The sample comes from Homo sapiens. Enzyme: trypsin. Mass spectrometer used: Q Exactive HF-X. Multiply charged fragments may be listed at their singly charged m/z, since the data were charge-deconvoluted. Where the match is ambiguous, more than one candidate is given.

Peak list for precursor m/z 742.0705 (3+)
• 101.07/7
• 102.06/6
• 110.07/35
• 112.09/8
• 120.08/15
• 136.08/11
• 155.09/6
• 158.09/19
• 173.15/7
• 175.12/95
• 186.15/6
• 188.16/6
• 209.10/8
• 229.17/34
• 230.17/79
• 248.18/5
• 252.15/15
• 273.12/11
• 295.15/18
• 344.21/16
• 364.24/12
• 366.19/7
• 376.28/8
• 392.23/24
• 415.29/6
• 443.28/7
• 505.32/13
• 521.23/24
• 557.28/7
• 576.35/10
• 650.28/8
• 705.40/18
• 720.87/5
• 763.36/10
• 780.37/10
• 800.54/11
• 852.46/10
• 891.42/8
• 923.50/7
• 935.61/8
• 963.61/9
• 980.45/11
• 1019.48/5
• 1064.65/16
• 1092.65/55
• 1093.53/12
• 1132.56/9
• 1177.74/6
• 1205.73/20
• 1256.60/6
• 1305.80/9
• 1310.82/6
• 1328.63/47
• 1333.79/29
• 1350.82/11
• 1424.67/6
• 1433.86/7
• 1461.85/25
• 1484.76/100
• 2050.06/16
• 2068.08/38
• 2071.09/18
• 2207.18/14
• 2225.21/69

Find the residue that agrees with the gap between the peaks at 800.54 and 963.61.
With a residue mass of 163.06, tyrosine (Y) matches the gap of 163.07.

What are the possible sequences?
(+229.16)-NVK(+229.16)YELQQLEGSSDR
Confidence: 0.99

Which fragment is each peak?
mz,ion
175.12,y1
521.23,y5
650.28,y6
763.36,y7
891.42,y8
1019.48,y9
1132.56,y10
1424.67,y12
344.21,b1
443.28,b2
800.54,b3
963.61,b4
1092.65,b5
1205.73,b6
1333.79,b7
1461.85,b8
158.09,y1-17
273.12,y2-17
415.29,a2
935.61,a4
1064.65,a5
1177.74,a6
1305.80,a7
1433.86,a8
101.07,imm. Q
102.06,imm. E
112.09,imm. R-17
136.08,imm. Y
230.17,whole tag